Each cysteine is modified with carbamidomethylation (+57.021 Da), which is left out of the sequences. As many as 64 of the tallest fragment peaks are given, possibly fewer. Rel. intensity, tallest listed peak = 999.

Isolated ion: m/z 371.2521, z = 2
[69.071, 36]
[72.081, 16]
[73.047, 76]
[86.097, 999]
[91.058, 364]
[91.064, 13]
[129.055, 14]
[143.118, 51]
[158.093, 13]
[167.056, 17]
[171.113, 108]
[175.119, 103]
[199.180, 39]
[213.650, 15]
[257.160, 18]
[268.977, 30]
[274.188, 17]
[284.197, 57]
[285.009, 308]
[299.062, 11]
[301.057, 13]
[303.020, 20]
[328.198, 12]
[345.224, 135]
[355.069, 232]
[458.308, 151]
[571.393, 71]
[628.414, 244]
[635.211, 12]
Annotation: {"V immonium": 72.081, "L/I immonium": 86.097, "a2": 143.118, "y1-NH3": 158.093, "b2": 171.113, "y1": 175.119, "y2-NH3": 257.160, "y2": 274.188, "b3": 284.197, "y3-NH3": 328.198, "y3": 345.224, "y4": 458.308, "y5": 571.393, "y6": 628.414}
Candidate: IGLLAVR (98%)
Elemental formula: C34H64N10O8 | Theoretical neutral mass: 740.4909 Da | Share of listed intensity explained: 62% | Backbone bonds with an ion: 6 of 6 | Order taken from the database: none

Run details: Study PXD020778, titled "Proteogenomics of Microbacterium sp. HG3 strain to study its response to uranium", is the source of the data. Biological source: Microbacterium sp. Experimental condition: strain: HG3. Proteolysis: trypsin. Which instrument? Q Exactive HF.